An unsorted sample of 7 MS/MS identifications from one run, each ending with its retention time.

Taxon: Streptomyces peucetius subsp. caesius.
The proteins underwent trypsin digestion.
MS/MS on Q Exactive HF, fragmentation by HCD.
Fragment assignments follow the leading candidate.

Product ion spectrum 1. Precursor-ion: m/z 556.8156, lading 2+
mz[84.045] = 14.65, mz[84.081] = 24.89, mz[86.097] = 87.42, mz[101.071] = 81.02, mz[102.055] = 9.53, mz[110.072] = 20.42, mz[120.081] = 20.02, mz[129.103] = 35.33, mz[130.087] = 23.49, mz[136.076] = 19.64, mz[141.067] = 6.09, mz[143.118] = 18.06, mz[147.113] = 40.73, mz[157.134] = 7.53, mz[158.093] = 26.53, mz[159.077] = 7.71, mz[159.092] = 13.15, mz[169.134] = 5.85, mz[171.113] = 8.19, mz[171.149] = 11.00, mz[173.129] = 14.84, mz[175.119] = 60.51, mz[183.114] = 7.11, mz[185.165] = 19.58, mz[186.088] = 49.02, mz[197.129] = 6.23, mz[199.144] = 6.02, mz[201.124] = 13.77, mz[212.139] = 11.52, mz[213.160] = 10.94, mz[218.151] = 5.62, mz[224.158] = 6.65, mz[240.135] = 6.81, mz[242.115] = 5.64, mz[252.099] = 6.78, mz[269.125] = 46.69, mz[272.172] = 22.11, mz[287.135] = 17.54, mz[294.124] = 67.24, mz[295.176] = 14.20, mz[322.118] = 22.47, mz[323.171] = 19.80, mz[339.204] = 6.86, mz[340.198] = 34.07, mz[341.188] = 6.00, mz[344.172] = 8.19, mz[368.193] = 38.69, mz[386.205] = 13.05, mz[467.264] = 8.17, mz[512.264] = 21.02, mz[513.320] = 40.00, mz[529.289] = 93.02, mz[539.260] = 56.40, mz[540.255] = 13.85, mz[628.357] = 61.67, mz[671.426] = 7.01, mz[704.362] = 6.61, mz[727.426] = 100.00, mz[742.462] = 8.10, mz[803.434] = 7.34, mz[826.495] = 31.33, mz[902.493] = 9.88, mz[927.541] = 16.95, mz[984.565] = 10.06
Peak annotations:
a1	101.07
internal GT-H2O	141.07
a2	158.09
internal GT	159.08
W immonium	159.09
internal VP-CO	169.13
internal VV-CO	171.15
internal TV-CO	173.13
y1	175.12
internal TV-H2O	183.11
b2	186.09
internal VP	197.13
internal VV	199.14
internal TV	201.12
b3-H2O	269.13
b3	287.14
y2-NH3	344.17
b4-H2O	368.19
b4	386.21
b5-H2O	467.26
y4-NH3	512.26
y4	529.29
y5	628.36
y6	727.43
y7	826.50
y8	927.54
y9	984.57
Call: [Carbamidomethyl]-AGTVVVPAWR (85%)
Elution time: 42.6 minutes

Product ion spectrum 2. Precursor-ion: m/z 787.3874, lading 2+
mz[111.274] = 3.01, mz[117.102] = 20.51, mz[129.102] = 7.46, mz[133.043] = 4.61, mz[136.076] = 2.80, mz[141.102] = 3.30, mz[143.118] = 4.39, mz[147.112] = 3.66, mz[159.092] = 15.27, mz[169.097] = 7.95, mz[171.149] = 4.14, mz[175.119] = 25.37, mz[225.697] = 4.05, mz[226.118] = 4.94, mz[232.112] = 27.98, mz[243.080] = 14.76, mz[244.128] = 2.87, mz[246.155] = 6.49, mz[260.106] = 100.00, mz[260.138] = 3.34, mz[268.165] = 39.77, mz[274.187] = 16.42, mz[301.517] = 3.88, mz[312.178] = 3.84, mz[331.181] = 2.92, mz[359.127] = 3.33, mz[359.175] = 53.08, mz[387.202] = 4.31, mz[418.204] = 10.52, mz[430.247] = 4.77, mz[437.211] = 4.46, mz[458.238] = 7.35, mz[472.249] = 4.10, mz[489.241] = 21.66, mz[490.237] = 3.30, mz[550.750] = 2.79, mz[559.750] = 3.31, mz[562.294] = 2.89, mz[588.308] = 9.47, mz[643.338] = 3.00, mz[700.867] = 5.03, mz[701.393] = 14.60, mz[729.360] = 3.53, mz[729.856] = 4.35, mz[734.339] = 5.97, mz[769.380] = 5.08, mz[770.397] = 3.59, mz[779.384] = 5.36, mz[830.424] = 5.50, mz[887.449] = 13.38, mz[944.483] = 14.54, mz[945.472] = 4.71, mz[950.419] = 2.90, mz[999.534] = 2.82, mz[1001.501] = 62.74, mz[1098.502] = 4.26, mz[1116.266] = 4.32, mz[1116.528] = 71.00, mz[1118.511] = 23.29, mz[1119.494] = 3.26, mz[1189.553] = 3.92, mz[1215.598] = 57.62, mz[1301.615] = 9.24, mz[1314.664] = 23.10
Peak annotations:
C(cam) immonium	133.04
y1	175.12
a2	232.11
b2	260.11
a3	331.18
b3	359.18
y4	418.20
y5	489.24
y6	588.31
y7	701.39
y10	944.48
y11	1001.50
y12	1116.53
y13	1215.60
y14	1314.66
Call: VC[Carbamidomethyl]VVDGGGELVAGGER (99%)
Elution time: 37.0 minutes

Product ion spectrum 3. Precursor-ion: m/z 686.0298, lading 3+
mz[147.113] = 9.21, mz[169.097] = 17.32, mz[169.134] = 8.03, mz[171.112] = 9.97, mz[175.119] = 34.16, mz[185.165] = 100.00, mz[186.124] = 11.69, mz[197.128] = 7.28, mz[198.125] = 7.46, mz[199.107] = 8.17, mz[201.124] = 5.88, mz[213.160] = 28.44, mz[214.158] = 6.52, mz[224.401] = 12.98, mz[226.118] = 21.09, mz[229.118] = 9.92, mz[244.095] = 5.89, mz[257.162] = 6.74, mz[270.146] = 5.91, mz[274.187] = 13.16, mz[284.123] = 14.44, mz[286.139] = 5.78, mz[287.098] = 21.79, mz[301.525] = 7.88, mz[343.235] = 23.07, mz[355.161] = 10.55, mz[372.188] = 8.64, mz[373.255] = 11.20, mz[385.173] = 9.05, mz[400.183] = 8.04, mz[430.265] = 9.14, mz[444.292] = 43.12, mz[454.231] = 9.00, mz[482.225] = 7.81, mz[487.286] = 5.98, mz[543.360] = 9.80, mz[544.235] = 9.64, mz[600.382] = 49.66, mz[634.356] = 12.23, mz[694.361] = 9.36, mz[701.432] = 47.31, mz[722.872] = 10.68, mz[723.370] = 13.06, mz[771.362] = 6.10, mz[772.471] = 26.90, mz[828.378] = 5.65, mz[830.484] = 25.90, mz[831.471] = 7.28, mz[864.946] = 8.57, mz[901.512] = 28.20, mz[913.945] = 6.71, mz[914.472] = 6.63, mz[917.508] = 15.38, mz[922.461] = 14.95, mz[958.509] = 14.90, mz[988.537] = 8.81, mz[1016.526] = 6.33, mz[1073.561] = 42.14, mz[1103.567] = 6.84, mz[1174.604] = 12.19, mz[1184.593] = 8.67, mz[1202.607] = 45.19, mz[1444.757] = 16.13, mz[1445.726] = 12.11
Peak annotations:
internal LG	171.11
y1	175.12
a2	185.17
internal LD-CO	201.12
b2	213.16
internal LD	229.12
y2-NH3	257.16
y2	274.19
internal LDG	286.14
internal DGN	287.10
internal GK[Carbamidomethyl]E	372.19
y3	373.26
internal LDGN	400.18
y4	444.29
b5-NH3	482.23
y5	543.36
y6	600.38
y13++	694.36
y7	701.43
y14++	722.87
y14++ isotope	723.37
y8	772.47
y17++	864.95
y9	901.51
y18-NH3++	913.95
y18++	922.46
y11	1073.56
y12-H2O	1184.59
y12	1202.61
Call: VLDGNLGK[Carbamidomethyl]EGDEATGVAVVR (90%)
Elution time: 37.4 minutes

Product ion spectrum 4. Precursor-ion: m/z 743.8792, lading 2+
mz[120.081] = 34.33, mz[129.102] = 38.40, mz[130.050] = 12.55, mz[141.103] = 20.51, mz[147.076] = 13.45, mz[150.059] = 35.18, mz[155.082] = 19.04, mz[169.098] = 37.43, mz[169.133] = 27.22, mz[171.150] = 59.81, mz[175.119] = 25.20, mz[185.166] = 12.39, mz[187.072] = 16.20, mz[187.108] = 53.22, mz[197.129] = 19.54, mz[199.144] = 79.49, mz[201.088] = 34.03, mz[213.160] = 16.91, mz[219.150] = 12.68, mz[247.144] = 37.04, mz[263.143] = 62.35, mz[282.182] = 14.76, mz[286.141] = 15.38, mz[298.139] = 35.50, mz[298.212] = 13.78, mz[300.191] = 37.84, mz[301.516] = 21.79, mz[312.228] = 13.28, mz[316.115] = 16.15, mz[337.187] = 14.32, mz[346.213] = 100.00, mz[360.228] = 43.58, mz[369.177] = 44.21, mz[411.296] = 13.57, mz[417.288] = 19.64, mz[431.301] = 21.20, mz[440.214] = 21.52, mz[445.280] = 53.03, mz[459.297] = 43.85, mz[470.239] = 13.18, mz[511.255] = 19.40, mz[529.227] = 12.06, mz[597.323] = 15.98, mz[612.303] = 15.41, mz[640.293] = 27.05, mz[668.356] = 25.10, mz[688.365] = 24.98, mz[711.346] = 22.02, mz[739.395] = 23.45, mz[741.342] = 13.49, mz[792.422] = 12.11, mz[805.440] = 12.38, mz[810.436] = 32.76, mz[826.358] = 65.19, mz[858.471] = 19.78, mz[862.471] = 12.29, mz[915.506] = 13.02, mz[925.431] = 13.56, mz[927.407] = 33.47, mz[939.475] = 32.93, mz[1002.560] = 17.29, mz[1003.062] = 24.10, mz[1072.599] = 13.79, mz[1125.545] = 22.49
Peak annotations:
y1	150.06
a2	171.15
b2	199.14
y2	263.14
b3-H2O	282.18
internal ADV	286.14
internal PAE	298.14
b3	300.19
internal EAD	316.12
internal PAEA	369.18
internal PAEAA	440.21
b6	597.32
b7	668.36
b8	739.40
b9-H2O	792.42
b9	810.44
b10	939.48
b12	1125.55
Call: VVTPAEAAAEADVIM (99%)
Elution time: 59.3 minutes

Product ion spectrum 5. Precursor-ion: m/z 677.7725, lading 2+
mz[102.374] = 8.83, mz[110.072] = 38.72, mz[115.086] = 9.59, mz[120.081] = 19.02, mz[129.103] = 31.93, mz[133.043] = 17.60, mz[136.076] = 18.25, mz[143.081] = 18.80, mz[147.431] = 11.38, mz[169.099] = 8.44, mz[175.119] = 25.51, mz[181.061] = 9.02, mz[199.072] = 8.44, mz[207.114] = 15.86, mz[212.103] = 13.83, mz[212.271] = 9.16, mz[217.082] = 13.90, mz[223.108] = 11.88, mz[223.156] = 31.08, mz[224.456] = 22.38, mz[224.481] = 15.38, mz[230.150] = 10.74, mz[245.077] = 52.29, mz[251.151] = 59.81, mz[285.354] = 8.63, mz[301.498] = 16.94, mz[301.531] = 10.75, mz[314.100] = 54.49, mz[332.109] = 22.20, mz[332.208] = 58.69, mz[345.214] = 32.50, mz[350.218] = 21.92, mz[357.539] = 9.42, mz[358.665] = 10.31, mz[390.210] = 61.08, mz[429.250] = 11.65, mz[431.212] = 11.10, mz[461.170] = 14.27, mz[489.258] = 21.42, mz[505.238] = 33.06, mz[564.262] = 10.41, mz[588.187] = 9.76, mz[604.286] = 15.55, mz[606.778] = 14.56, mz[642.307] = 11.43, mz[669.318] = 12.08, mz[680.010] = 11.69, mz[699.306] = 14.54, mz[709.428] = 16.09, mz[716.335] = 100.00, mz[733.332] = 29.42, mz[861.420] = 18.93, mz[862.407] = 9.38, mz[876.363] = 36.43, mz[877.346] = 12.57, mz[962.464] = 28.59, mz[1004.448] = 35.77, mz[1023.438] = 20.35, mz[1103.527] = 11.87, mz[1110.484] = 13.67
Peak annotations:
F immonium	120.08
C(cam) immonium	133.04
y1	175.12
a2	217.08
b2	245.08
b3-H2O	314.10
b3	332.11
y7++	358.67
y4	390.21
b4-H2O	461.17
y5	505.24
y7-NH3	699.31
y7	716.34
y8	876.36
y9	1023.44
Call: DESFC[Carbamidomethyl]PNN[Deamidated]ASGR (99%)
Elution time: 23.8 minutes

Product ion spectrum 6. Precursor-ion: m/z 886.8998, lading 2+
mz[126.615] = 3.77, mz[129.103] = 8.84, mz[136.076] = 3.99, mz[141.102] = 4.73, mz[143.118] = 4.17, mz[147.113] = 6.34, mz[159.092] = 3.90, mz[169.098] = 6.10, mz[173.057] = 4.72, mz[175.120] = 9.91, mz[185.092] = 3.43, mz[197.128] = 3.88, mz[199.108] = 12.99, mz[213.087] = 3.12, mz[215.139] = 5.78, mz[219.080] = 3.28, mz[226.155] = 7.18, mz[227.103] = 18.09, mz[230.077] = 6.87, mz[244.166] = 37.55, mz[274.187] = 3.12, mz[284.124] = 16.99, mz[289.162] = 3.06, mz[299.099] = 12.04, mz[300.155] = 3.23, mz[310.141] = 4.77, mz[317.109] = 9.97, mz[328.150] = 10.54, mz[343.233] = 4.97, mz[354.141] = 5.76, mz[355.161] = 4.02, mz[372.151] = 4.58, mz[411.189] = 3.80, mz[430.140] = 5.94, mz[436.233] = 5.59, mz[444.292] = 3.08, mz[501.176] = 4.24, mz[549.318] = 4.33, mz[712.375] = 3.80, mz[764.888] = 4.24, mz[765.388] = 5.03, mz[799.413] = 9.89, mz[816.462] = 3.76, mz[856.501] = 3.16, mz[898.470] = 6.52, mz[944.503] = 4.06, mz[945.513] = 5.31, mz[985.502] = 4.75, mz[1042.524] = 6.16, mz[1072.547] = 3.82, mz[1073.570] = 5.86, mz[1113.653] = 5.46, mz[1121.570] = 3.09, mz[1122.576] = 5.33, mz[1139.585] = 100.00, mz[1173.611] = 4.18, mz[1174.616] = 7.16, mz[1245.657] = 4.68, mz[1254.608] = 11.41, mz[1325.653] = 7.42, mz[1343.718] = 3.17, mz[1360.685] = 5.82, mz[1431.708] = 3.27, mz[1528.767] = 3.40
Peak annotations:
Y immonium	136.08
b2	173.06
y1	175.12
internal DP-CO	185.09
internal DP	213.09
internal SM	219.08
b3	230.08
internal ADP	284.12
y2	289.16
b4-H2O	299.10
b4	317.11
b5-H2O	430.14
y3	436.23
b6-H2O	501.18
y4	549.32
y5	712.38
y6	799.41
y7	898.47
y8	985.50
y9	1042.52
y10-H2O	1121.57
y10-NH3	1122.58
y10	1139.59
y11	1254.61
y12	1325.65
Call: N[Deamidated]GGSMADPGSVSYLFNR (98%)
Elution time: 52.5 minutes

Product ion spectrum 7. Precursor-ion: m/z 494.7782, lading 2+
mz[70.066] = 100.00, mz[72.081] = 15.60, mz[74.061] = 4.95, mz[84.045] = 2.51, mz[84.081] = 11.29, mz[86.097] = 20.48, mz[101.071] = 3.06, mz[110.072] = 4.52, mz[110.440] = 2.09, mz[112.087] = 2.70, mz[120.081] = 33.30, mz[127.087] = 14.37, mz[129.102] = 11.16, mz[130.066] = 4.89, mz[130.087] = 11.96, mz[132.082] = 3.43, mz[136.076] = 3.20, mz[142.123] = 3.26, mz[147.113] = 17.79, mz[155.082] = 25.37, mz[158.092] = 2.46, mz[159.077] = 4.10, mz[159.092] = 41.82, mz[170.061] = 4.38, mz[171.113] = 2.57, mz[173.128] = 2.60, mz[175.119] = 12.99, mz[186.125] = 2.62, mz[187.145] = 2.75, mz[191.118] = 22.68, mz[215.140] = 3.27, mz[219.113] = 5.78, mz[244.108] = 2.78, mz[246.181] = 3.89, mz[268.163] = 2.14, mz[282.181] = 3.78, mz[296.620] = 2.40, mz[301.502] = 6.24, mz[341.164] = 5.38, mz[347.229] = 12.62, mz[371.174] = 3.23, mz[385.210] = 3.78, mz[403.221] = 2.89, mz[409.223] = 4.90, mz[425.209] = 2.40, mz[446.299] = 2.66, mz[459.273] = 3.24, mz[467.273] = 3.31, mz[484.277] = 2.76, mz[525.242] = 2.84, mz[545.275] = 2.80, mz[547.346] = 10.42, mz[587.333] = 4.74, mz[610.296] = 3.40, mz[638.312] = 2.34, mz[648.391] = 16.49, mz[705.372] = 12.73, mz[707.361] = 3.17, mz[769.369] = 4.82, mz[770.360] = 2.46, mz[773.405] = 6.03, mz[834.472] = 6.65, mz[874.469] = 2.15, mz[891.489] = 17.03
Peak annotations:
P immonium	70.07
V immonium	72.08
T immonium	74.06
K-NH3 immonium	84.08
a2	127.09
y1-H2O	129.10
y1-NH3	130.09
y1	147.11
b2	155.08
W immonium	159.09
y4-NH3++	215.14
internal GW	244.11
y2	246.18
b3	341.16
y3	347.23
internal TTVT	403.22
y7-NH3++	409.22
y4	446.30
b5-H2O	525.24
y5	547.35
y6	648.39
y7	834.47
y8-NH3	874.47
y8	891.49
Call: PGWTTVTVK (99%)
Elution time: 36.3 minutes